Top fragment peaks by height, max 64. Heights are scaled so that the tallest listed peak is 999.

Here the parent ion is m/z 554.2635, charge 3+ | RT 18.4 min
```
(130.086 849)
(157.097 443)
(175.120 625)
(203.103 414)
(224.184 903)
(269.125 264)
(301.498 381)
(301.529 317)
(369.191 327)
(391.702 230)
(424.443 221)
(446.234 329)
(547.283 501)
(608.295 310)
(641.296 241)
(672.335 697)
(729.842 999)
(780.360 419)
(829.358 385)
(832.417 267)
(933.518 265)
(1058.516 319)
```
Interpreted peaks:
729.84,y13 2+
672.34,y12 2+
175.12,y1
547.28,y5
780.36,y14 2+
203.10,b2
829.36,b7
446.23,y4
1058.52,y10
832.42,y8
Rank 1: TTDERPEPSTTAAER - confident
Mods: none
Error: -0.8 ppm
Observed mass: 1659.769 Da
Peptide ends: one end was not made by the enzyme
Order taken from the database: E4-R5, P6-E7, P8-T10, A12-E14

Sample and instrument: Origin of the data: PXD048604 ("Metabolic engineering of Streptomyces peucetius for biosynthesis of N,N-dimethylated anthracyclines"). The sample originates from Streptomyces peucetius subsp. caesius. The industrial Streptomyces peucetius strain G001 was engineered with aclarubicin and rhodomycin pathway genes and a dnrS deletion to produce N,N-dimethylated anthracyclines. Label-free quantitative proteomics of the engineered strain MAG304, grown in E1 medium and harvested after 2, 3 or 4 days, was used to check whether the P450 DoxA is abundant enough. The protein sample was treated with trypsin for digestion. Mass spectrometer: Q Exactive HF. Fragmentation method: HCD.